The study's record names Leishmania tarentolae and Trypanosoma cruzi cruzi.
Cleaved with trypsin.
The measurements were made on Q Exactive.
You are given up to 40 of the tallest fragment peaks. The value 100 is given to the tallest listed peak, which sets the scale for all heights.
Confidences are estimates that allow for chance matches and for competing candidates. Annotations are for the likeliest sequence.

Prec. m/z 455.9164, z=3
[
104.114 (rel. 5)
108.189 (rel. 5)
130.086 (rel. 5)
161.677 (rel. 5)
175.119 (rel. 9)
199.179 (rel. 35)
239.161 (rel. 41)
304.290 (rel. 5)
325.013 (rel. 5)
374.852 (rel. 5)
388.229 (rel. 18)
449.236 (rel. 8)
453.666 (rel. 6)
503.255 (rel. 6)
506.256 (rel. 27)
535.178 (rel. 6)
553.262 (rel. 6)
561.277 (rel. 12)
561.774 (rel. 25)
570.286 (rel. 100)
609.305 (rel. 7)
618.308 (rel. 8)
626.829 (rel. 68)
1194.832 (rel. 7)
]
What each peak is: 175.119: y1+ +R; 388.229: y3+ +VN; 503.255: y4+ +D; 449.236: y7++ +TRH; 506.256: y8++ +N; 570.286: y9++ +Q; 626.829: y10++ +L; 561.277: y9-H2O++; 561.774: y9-NH3++; 618.308: y10-NH3++; 199.179: a2+
Possible identities:
- LLQNTRHDVNR: 99%
Mods: none | Elemental formula: C56H96N22O18 | Calculated mass: 1364.7273 Da | Error: +0.1 ppm | Cleavages seen: 7 of 10 | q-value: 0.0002 | Order taken from the database: T5-H7, V9-N10